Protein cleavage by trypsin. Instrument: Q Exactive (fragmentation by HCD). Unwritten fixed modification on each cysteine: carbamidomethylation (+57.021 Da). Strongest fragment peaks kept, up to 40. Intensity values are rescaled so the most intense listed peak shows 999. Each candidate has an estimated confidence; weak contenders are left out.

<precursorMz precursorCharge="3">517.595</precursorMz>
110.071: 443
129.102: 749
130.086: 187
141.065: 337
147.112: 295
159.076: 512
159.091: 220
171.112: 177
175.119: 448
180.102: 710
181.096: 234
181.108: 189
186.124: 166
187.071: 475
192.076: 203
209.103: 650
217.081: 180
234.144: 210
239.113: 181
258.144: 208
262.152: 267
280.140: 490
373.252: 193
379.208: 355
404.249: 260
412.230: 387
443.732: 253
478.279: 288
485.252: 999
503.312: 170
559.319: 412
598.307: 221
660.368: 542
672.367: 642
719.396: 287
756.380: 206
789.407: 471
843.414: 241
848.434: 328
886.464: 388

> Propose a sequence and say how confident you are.
AHAVVTESSAWHQK
Posterior probability: 0.99

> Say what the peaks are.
{"y1-18": 129.10, "b2": 209.10, "b3": 280.14, "Imm-H": 110.07, "y3": 412.23, "b4": 379.21, "y1": 147.11, "b5": 478.28, "y7": 843.41, "y4": 598.31, "Imm-W": 159.09, "y2-17": 258.14, "y6": 756.38, "a2": 181.11, "y1-17": 130.09}

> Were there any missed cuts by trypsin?
No missed cleavages.

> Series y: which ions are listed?
y1, y3, y4, y6 and y7.